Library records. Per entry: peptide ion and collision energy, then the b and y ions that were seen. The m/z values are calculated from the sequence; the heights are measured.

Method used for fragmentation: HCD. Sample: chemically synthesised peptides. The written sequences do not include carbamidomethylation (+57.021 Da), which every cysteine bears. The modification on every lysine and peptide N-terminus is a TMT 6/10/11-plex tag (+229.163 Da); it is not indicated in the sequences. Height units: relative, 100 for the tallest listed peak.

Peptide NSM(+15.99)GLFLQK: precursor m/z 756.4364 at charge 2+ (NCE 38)
344.2131 <76> "b1+";
376.2757 <100> "y1+";
431.2452 <46> "b2+";
504.3343 <70> "y2+";
578.2806 <6> "b3+";
617.4184 <51> "y3+";
635.3020 <8> "b4+";
748.3861 <14> "b5+";
764.4868 <42> "y4+";
877.5709 <9> "y5+";
895.4545 <10> "b6+";
934.5923 <31> "y6+";
1008.5386 <5> "b7+";
1136.5972 <4> "b8+";
1168.6598 <2> "y8+"

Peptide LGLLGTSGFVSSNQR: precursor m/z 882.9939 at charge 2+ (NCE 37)
175.1190 <39> "y1+";
303.1775 <9> "y2+";
343.2543 <61> "b1+";
400.2757 <75> "b2+";
417.2205 <6> "y3+";
504.2525 <11> "y4+";
513.3598 <100> "b3+";
591.2845 <19> "y5+";
626.4438 <53> "b4+";
683.4653 <25> "b5+";
690.3529 <10> "y6+";
784.5130 <18> "b6+";
837.4213 <7> "y7+";
871.5450 <13> "b7+";
894.4428 <19> "y8+";
928.5665 <33> "b8+";
981.4749 <26> "y9+";
1075.6349 <38> "b9+";
1082.5225 <17> "y10+";
1139.5439 <79> "y11+";
1174.7034 <19> "b10+";
1252.6281 <50> "y12+";
1261.7354 <8> "b11+";
1348.7673 <3> "b12+";
1365.7122 <13> "y13+";
1422.7335 <63> "y14+";
1462.8103 <4> "b13+";
1590.8689 <14> "b14+"

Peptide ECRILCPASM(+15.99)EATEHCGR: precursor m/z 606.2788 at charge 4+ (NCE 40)
175.1190 <64> "y1+";
232.1404 <16> "y2+";
265.1186 <33> "y4++";
338.1759 <12> "b3++";
359.2128 <9> "b1+";
380.1638 <5> "y6++";
392.1711 <46> "y3+";
394.7180 <7> "b4++";
415.6823 <6> "y7++";
451.2600 <31> "b5++";
529.2300 <63> "y4+";
531.2753 <100> "b6++";
579.8017 <20> "b7++";
615.3203 <64> "b8++";
658.2726 <33> "y5+";
658.8362 <73> "b9++";
675.3445 <4> "b3+";
732.3539 <16> "b10++";
759.3203 <49> "y6+";
796.8752 <10> "b11++";
830.3574 <21> "y7+";
901.5127 <5> "b5+";
959.4000 <12> "y8+";
1229.6332 <4> "b8+"

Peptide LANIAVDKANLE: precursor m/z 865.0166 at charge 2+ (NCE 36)
343.2543 <67> "b1+";
414.2914 <45> "b2+";
528.3343 <73> "b3+";
641.4184 <45> "b4+";
642.4080 <39> "b8++";
677.9266 <33> "b9++";
712.4555 <45> "b5+";
734.9481 <100> "b10++";
791.4901 <27> "b11++";
803.4824 <58> "y5+";
811.5239 <27> "b6+";
918.5094 <24> "y6+";
926.5508 <48> "b7+";
1017.5778 <15> "y7+";
1088.6149 <27> "y8+";
1201.6990 <9> "y9+";
1315.7419 <9> "y10+";
1386.7791 <12> "y11+"

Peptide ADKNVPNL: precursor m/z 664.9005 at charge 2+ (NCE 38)
246.1448 <14> "y2+";
301.2073 <9> "b1+";
343.1976 <35> "y3+";
416.2343 <34> "b2+";
442.2660 <2> "y4+";
444.2712 <100> "b4++";
493.8054 <96> "b5++";
542.3318 <9> "b6++";
599.3532 <28> "b7++";
773.4922 <3> "b3+";
887.5351 <31> "b4+";
913.5668 <9> "y6+";
986.6035 <16> "b5+";
1028.5938 <2> "y7+"

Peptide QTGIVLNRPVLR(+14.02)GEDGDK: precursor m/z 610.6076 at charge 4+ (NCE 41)
358.2288 <30> "b1+";
376.2757 <81> "y1+";
443.5839 <2> "y10+++";
459.2765 <13> "b2+";
491.3027 <12> "y2+";
510.2696 <2> "y7++";
516.2979 <70> "b3+";
531.0050 <4> "b12+++";
533.6319 <4> "y12+++";
548.3242 <97> "y3+";
556.3429 <27> "b8++";
566.8116 <6> "y8++";
571.3266 <2> "y13+++";
604.3494 <3> "y14+++";
616.3458 <11> "y9++";
629.3820 <100> "b4+";
631.3687 <91> "b15+++";
654.4035 <21> "b10++";
661.0513 <7> "y16+++";
663.3511 <27> "y4+";
664.8722 <90> "y10++";
688.7181 <34> "b17+++";
694.7338 <51> "y17+++";
710.9455 <14> "b11++";
728.4504 <60> "b5+";
792.3937 <8> "y5+";
841.5345 <10> "b6+";
849.4152 <24> "y6+";
1041.5970 <3> "y17++"

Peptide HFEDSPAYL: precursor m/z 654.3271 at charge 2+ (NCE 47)
132.1019 <4> "y1+";
295.1652 <8> "y2+";
367.2291 <100> "b1+";
379.6872 <24> "b4++";
423.2032 <7> "b5++";
471.7296 <2> "b6++";
514.2975 <30> "b2+";
643.3401 <21> "b3+";
758.3671 <53> "b4+";
845.3991 <17> "b5+";
942.4518 <3> "b6+"

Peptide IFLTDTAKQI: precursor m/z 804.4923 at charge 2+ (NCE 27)
343.2543 <100> "b1+";
490.3227 <41> "b2+";
603.4067 <38> "b3+";
617.4184 <19> "y3+";
674.9156 <71> "b8++";
688.4555 <9> "y4+";
704.4544 <18> "b4+";
738.9449 <87> "b9++";
789.5032 <91> "y5+";
819.4814 <82> "b5+";
904.5301 <20> "y6+";
920.5291 <10> "b6+";
991.5662 <7> "b7+";
1005.5778 <39> "y7+";
1118.6619 <20> "y8+";
1265.7302 <61> "y9+"

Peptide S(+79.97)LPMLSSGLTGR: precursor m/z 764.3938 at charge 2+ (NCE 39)
175.1190 <72> "y1+";
232.1404 <10> "y2+";
333.1881 <11> "y3+";
397.1686 <41> "b1+";
446.2722 <4> "y4+";
503.2936 <10> "y5+";
510.2526 <4> "b2+";
590.3256 <11> "y6+";
677.3577 <21> "y7+";
738.3459 <11> "b4+";
790.4418 <14> "y8+";
851.4299 <4> "b5+";
921.4822 <11> "y9+";
1018.5350 <100> "y10+";
1082.5155 <3> "b8+";
1131.6190 <26> "y11+"

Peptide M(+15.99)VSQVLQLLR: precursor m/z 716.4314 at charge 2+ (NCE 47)
175.1190 <100> "y1+";
288.2030 <13> "y2+";
377.2056 <14> "b1+";
401.2871 <12> "y3+";
476.2740 <5> "b2+";
529.3456 <8> "y4+";
563.3060 <3> "b3+";
642.4297 <11> "y5+";
691.3646 <16> "b4+";
741.4981 <6> "y6+";
790.4330 <7> "b5+";
869.5567 <10> "y7+";
903.5171 <2> "b6+";
956.5887 <13> "y8+";
1055.6571 <15> "y9+"

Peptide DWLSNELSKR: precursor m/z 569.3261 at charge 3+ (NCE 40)
175.1190 <86> "y1+";
266.6920 <5> "y2++";
310.2081 <8> "y3++";
345.1971 <100> "b1+";
366.7501 <95> "y4++";
431.2714 <7> "y5++";
531.2765 <68> "b2+";
531.8089 <21> "y7++";
588.3509 <21> "y8++";
619.4089 <7> "y3+";
644.3605 <42> "b3+";
681.3906 <73> "y9++";
731.3926 <26> "b4+";
732.4929 <5> "y4+";
766.4297 <32> "b9++";
845.4355 <23> "b5+";
861.5355 <3> "y5+";
974.4781 <26> "b6+";
1062.6105 <16> "y7+";
1087.5621 <4> "b7+";
1174.5941 <3> "b8+";
1175.6946 <6> "y8+"

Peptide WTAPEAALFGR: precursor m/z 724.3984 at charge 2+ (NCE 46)
175.1190 <68> "y1+";
232.1404 <21> "y2+";
379.2088 <19> "y3+";
416.2495 <67> "b1+";
492.2929 <13> "y4+";
517.2972 <62> "b2+";
563.3300 <13> "y5+";
588.3343 <100> "b3+";
634.3671 <47> "y6+";
685.3871 <4> "b4+";
763.4097 <7> "y7+";
814.4297 <59> "b5+";
860.4625 <30> "y8+";
885.4668 <37> "b6+";
931.4996 <17> "y9+";
956.5039 <18> "b7+";
1032.5472 <19> "y10+";
1069.5880 <1> "b8+"